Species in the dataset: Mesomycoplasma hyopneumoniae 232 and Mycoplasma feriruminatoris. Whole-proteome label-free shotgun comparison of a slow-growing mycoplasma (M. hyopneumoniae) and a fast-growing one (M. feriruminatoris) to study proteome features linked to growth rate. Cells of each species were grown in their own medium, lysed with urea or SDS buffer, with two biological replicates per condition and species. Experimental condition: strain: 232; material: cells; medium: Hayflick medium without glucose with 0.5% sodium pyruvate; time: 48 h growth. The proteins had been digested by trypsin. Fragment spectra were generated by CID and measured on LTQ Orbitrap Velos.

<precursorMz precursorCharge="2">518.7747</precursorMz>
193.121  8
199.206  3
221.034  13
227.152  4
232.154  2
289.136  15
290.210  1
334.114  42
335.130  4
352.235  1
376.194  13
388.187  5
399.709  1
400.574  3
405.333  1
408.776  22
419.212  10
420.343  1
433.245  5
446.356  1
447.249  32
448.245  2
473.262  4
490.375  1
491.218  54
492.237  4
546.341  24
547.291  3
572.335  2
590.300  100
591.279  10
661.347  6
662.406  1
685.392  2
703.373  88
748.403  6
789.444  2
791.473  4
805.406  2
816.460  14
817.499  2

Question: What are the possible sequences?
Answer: GYIIVDSGGR (confidence 99%)

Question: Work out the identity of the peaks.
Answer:
  376.194 y4
  447.249 b4
  448.245 b4 13C
  491.218 y5
  546.341 b5
  590.300 y6
  661.347 b6
  703.373 y7
  748.403 b7
  805.406 b8
  816.460 y8

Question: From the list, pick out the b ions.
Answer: b4, b5, b6, b7 and b8.